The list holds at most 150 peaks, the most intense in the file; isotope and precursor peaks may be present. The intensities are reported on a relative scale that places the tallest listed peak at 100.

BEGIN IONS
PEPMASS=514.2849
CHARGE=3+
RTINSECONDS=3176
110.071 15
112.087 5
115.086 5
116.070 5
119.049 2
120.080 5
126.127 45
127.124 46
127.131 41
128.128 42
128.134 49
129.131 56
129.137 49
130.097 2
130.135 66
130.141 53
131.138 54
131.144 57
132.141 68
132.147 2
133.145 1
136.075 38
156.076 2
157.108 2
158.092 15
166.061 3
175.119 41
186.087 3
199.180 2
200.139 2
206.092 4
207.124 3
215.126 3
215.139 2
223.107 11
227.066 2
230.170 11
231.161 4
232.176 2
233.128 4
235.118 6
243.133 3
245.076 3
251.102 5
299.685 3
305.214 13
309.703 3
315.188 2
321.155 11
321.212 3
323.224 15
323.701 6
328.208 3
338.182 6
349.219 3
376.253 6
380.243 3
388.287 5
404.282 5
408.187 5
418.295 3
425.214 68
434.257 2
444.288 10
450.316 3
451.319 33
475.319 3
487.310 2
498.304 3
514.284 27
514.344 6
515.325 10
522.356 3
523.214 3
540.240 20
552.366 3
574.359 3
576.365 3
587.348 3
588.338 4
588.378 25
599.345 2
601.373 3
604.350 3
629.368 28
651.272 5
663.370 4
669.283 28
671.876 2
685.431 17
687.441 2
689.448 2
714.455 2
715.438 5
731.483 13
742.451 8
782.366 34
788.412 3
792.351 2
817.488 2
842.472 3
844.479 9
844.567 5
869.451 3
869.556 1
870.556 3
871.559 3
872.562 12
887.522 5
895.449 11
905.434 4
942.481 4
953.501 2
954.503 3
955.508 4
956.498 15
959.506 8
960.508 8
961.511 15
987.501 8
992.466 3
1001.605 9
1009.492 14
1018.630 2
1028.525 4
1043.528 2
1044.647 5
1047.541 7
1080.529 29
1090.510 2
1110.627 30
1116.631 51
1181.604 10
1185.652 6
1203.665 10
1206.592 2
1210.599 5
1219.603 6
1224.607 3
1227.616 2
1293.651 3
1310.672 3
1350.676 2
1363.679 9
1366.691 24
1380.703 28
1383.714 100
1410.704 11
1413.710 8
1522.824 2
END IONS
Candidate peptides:
* [+304.2071]-RANILEDSYR [0.99]
Mods: a TMTpro tag on the N-terminus; Chemical formula: C60[13C]7H110N18[15N]2O21; Calculated monoisotopic mass: 1539.8330 Da; Mass error: -0.1 ppm; Matched intensity: 64%; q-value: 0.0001; Order not fixed by the main ion series: none
Identified fragments: 175.119 -> y1; 338.182 -> y2; 425.214 -> y3; 540.240 -> y4; 669.283 -> y5; 782.366 -> y6; 895.449 -> y7; 1009.492 -> y8; 1080.529 -> y9; 231.161 -> b1(2+); 323.701 -> b3(2+); 380.243 -> b4(2+); 872.562 -> b5; 1001.605 -> b6; 1116.631 -> b7; 1203.665 -> b8; 157.108 -> y1-H2O; 158.092 -> y1-NH3; 321.155 -> y2-NH3; 408.187 -> y3-NH3; 523.214 -> y4-NH3; 651.272 -> y5-H2O; 992.466 -> y8-NH3; 629.368 -> b3-NH3; 315.188 -> b3-NH3(2+); 742.451 -> b4-NH3; 1185.652 -> b8-H2O; 844.567 -> a5; 514.284 -> p(3+); 186.087 -> int. AN; 215.139 -> int. LE-CO; 223.107 -> int. SY-CO; 227.066 -> int. ED-H2O; 243.133 -> int. LE; 245.076 -> int. ED; 251.102 -> int. SY; 112.087 -> immonium R-NH3; 136.075 -> immonium Y; 305.214 -> tag ion; 126.127 -> reporter; 127.124 -> reporter; 127.131 -> reporter; 128.128 -> reporter; 128.134 -> reporter; 129.131 -> reporter; 129.137 -> reporter; 130.135 -> reporter; 130.141 -> reporter; 131.138 -> reporter; 131.144 -> reporter; 132.141 -> reporter; 132.147 -> reporter; 133.145 -> reporter

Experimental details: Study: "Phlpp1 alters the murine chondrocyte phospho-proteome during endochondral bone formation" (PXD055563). Organism of origin: Mus musculus. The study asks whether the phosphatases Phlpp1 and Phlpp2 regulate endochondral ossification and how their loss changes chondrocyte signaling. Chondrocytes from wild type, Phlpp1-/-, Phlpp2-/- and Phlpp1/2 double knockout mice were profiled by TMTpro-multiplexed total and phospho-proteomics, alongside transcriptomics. The sample: material: chondrocytes; extract: total protein (unenriched); fraction: 12. Protease used: trypsin. MS/MS acquired on Orbitrap Fusion Lumos.